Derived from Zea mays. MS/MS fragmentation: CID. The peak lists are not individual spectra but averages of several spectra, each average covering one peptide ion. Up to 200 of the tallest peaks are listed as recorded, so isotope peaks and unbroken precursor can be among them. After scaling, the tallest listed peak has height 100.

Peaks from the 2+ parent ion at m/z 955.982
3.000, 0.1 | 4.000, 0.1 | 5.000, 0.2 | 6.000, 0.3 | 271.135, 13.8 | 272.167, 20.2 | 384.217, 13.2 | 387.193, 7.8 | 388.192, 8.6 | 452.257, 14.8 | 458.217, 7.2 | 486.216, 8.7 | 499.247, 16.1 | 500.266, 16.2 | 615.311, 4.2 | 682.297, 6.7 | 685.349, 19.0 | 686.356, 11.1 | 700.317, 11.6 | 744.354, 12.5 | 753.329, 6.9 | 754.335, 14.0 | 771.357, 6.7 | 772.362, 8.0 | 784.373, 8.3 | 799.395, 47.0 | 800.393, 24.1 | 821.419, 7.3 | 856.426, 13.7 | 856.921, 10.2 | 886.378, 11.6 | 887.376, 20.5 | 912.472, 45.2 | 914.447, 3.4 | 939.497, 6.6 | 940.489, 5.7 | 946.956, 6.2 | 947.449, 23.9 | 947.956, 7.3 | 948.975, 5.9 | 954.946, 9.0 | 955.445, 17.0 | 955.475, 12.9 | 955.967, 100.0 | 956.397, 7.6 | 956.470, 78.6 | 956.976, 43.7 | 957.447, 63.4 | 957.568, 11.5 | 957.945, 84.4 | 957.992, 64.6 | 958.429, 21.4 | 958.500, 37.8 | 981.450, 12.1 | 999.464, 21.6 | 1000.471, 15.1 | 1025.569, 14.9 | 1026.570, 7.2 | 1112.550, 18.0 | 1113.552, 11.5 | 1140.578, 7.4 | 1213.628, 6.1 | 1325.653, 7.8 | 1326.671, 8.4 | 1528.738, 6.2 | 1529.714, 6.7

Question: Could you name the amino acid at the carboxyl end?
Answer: Residue: arginine (R).

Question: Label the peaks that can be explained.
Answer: b3 = 271.135, y2 = 272.167, b4 = 384.217, y3 = 387.193, b5 = 499.247, y4 = 500.266, b7-18 = 682.297, y6 = 685.349, y6 isotope = 686.356, b7 = 700.317, b8-18 = 753.329, b8-17 = 754.335, b8 = 771.357, y7 = 799.395, y7 isotope = 800.393, y16^2+ = 856.426, y16^2+ isotope = 856.921, b9 = 886.378, y8 = 912.472, precursor-18^2+ = 946.956, precursor-17^2+ = 947.449, precursor-17^2+ isotope = 947.956, precursor^2+ = 955.967, precursor^2+ isotope = 956.470, precursor^2+ 2nd isotope = 956.976, b10-18 = 981.450, b10 = 999.464, b10 isotope = 1000.471, y9 = 1025.569, y9 isotope = 1026.570, b11 = 1112.550, b11 isotope = 1113.552, y10 = 1140.578, y12 = 1325.653, y12 isotope = 1326.671

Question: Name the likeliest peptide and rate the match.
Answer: AQALDSNADIINGQIDPR
Confidence: 0.99

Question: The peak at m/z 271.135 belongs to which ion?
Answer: The peak at m/z 271.135 is the ion b3, which here means the first 3 residues (AQA), charge 1+.